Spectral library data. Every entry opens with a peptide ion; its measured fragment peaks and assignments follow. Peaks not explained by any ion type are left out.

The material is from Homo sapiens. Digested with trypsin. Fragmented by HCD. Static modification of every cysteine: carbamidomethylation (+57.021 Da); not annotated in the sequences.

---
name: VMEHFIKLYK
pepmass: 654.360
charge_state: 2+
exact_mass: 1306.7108
mz: [110.072,120.081,129.102,130.086,136.076,147.113,203.121,231.116,242.185,249.097,267.109,285.134,292.165,310.176,398.147,414.177,423.260,469.222,474.787,497.217,499.775,502.338,527.263,530.302,539.308,551.352,604.831,616.288,644.286,645.361,664.434,757.372,811.506,885.462,948.568,980.541,998.542,1077.616,1161.611]
intensity: [31,13,100,32,25,45,61,26,5,15,22,13,7,46,7,7,24,14,66,18,6,12,13,20,19,23,41,15,43,7,25,36,51,17,31,28,19,37,20]
assignment: ["imm(H)","imm(F)","y1-H2O","y1-NH3","imm(Y)","y1","a2","b2","int IK","int EH-H2O","int EH","int HF","y2-H2O","y2","int MEH","int EHF","y3","a4","y7²⁺","b4","b8²⁺","int FIKL","int EHFI","y8-H2O²⁺","y8²⁺","y4","y9²⁺","a5","b5","p-H2O²⁺","y5","b6","y6","b7","y7","b8-H2O","b8","y8","b9"]
Assignment confidence: almost certain, 99%

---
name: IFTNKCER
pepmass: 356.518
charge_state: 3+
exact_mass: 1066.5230
mz: [102.056,120.082,158.094,175.120,216.099,221.130,231.114,233.167,243.147,249.126,261.162,288.137,296.649,304.162,345.157,353.672,395.191,395.683,404.196,464.196,468.726,469.223,477.730,592.292,689.304,706.335,790.358,807.383]
intensity: [3,100,2,25,8,24,6,24,3,10,4,2,7,9,12,26,8,20,52,38,16,17,67,41,11,43,4,11]
assignment: ["imm(E)","imm(F)","y1-NH3","y1","int TN","int FT-CO","int FT-H2O","a2","int NK","int FT","b2","y4-NH3²⁺","y4²⁺","y2","y5-NH3²⁺","y5²⁺","y6-H2O²⁺","y6-NH3²⁺","y6²⁺","y3","y7-H2O²⁺","y7-H2O²⁺ isotope","y7²⁺","y4","y5-NH3","y5","y6-NH3","y6"]
Assignment confidence: almost certain, 99%

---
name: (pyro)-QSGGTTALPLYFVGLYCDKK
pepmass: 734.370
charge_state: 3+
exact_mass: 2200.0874
mz: [101.071,120.081,129.102,130.086,136.076,147.113,159.077,171.113,173.092,181.060,183.149,198.087,211.144,216.097,275.206,313.114,374.206,396.151,414.163,497.200,568.238,681.331,713.327,751.890,883.436,982.511,1129.575]
intensity: [12,100,39,19,63,32,7,8,11,7,30,11,25,10,10,9,8,13,12,14,14,11,11,30,29,13,13]
assignment: ["imm(Q)","imm(F)","y1-H2O","y1-NH3","imm(Y)","y1","int GT","int GL","int TA","b2-H2O","int LP-CO","int GGT-H2O","int LP","int GGT","y2","b4","int PLY","b5-H2O","b5","b6-H2O","b7-H2O","b8-H2O","y5","y12²⁺","y7","y8","y9"]
Assignment confidence: almost certain, 99%